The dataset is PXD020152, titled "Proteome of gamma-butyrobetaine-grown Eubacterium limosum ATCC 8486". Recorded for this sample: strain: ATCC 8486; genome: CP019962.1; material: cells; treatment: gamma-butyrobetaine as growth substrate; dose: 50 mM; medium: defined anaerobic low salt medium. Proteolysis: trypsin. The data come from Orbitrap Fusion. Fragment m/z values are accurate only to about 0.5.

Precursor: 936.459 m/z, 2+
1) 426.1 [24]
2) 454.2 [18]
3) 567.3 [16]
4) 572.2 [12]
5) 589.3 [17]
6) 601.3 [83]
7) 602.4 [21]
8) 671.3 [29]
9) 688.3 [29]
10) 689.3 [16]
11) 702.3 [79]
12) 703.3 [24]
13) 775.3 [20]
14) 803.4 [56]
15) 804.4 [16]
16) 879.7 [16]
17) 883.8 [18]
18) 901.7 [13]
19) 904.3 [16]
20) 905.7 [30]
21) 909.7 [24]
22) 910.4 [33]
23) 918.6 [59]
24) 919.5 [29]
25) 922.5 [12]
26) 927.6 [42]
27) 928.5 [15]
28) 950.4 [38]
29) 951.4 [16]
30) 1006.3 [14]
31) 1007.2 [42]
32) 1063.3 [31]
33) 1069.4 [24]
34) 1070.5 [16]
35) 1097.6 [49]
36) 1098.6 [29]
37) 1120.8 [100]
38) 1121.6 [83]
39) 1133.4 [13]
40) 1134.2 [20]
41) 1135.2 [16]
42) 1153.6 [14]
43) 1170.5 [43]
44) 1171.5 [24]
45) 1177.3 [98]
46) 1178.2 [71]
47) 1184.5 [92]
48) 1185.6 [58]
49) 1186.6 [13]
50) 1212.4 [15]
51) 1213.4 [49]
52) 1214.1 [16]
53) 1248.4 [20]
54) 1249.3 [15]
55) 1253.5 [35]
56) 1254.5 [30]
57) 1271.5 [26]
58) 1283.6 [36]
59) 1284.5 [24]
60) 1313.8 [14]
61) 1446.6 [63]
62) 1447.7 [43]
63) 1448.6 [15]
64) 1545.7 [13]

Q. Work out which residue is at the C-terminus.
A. Lysine (K)

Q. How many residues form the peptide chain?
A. 16 residues in total.

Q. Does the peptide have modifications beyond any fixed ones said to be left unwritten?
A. No, there is none to report.

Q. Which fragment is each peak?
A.
1184.5,y10
601.3,y5
702.3,y6
1446.6,y12
1185.6,y10 isotope
803.4,y7
1097.6,y9
1447.7,y12 isotope
1170.5,b10
927.6,precursor-H2O++
950.4,y8
1283.6,y11
1253.5,b11-H2O
1254.5,b11-H2O isotope
688.3,b6
1098.6,y9 isotope
671.3,b6-NH3
1271.5,b11
1284.5,y11 isotope
703.3,y6 isotope
1171.5,b10 isotope
426.1,b4
1069.4,b9
602.4,y5 isotope
775.3,b7
589.3,b5
689.3,b6 isotope
1070.5,b9 isotope
951.4,y8 isotope
804.4,y7 isotope
904.3,b8-H2O
879.7,y15++
1153.6,b10-NH3
1545.7,y13
922.5,b8
572.2,b5-NH3

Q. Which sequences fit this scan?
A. NPDVYVSFFTTPDEIK
Confidence: 99%
Next best: none in contention

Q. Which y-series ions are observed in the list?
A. y5, y6, y7, y8, y9, y10, y11, y12, y13 and y15.

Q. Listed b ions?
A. b4, b5, b6, b7, b8, b9, b10 and b11.